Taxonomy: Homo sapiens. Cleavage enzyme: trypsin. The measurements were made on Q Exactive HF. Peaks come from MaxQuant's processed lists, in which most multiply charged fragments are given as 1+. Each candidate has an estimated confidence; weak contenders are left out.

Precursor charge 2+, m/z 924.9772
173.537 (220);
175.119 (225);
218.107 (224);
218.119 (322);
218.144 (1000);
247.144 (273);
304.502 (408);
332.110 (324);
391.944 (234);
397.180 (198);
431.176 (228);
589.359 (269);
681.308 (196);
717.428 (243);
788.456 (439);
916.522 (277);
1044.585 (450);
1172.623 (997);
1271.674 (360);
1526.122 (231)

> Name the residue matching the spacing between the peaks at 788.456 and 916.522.
Difference 128.066, in line with glutamine (Q) (residue mass 128.059).

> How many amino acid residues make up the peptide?
The peptide has 16 residues.

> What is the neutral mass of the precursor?
1847.940 Da. Working: subtract the proton mass 1.00728 from the m/z, then multiply by 2.

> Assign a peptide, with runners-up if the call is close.
VFSDEVQQQAQLSTIR [high]

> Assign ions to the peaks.
- 175.119: y(1)
- 247.144: b(2)
- 332.110: internal-SDE
- 431.176: internal-SDEV
- 589.359: y(5)
- 717.428: y(6)
- 788.456: y(7)
- 916.522: y(8)
- 1044.585: y(9)
- 1172.623: y(10)